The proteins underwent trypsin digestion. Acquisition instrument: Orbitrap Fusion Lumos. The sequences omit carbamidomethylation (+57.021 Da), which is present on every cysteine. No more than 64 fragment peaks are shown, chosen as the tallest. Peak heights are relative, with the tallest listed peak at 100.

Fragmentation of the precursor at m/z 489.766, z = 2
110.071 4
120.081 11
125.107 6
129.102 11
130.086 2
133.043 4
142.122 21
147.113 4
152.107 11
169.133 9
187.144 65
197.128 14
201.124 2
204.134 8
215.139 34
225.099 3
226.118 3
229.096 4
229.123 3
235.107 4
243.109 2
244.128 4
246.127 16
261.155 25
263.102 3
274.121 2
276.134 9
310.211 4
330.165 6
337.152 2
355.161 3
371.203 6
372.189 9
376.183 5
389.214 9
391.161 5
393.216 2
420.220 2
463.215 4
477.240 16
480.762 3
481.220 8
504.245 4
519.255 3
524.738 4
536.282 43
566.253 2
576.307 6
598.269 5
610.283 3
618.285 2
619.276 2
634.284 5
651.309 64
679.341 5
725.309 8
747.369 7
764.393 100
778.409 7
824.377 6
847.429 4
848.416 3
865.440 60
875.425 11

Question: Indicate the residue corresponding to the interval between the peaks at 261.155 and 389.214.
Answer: It works out to 128.059, which fits glutamine (Q) (residue mass 128.059).

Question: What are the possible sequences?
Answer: LTLDFQNK (prob. 0.99)

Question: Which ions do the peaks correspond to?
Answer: 764.393 y6; 187.144 a2; 651.309 y5; 865.440 y7; 536.282 y4; 215.139 b2; 261.155 y2; 197.128 b2-H2O; 120.081 imm. F; 129.102 y1-H2O; 372.189 y3-NH3; 389.214 y3; 276.134 internal-FQ; 747.369 y6-NH3; 330.165 internal-TLD; 371.203 y3-H2O; 634.284 y5-NH3; 391.161 internal-DFQ; 376.183 internal-LDF; 147.113 y1; 235.107 internal-DF-CO; 847.429 y7-H2O; 310.211 b3-H2O; 504.245 internal-LDFQ; 244.128 y2-NH3; 848.416 y7-NH3; 263.102 internal-DF; 519.255 y4-NH3; 480.762 precursor-H2O²⁺; 130.086 y1-NH3; 243.109 internal-QN

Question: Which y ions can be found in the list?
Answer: y1, y2, y3, y4, y5, y6 and y7.